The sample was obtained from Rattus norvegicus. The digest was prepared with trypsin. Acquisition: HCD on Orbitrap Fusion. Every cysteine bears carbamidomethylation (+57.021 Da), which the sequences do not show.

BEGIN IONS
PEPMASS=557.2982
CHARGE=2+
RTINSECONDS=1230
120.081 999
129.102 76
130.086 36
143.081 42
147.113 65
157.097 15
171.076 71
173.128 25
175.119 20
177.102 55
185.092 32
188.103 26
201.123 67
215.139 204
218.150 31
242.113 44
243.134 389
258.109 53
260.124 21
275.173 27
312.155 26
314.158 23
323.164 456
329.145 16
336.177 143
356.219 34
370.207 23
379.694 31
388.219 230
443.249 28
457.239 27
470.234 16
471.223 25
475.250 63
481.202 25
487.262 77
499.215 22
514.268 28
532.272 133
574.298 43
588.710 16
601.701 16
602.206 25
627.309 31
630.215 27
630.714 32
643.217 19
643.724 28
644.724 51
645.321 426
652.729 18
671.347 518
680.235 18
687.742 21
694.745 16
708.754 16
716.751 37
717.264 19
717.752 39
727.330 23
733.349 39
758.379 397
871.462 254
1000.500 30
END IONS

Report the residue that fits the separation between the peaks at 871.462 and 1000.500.
The match is glutamate (E): gap 129.038, residue mass 129.043.

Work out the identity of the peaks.
y(1) at 175.119, a(2) at 215.139, b(2) at 243.134, y(6)++ at 336.177, b(3) at 356.219, y(7)++ at 379.694, b(4) at 443.249, y(4)-NH3 at 470.234, y(4) at 487.262, y(5) at 574.298, y(6) at 671.347, y(7) at 758.379, y(8) at 871.462, y(9) at 1000.500

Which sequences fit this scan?
LEISPSPSQR (99%)

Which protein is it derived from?
Integrin subunit alpha X (Itgax, A0A8I5ZWP3), residues 562 to 571; the same sequence is also encoded elsewhere (other genes: 1).

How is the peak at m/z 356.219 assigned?
The peak at m/z 356.219 is assigned to b(3), which represents the first 3 residues (LEI), charge 1+.

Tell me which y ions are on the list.
y1, y4, y5, y6, y7, y8 and y9.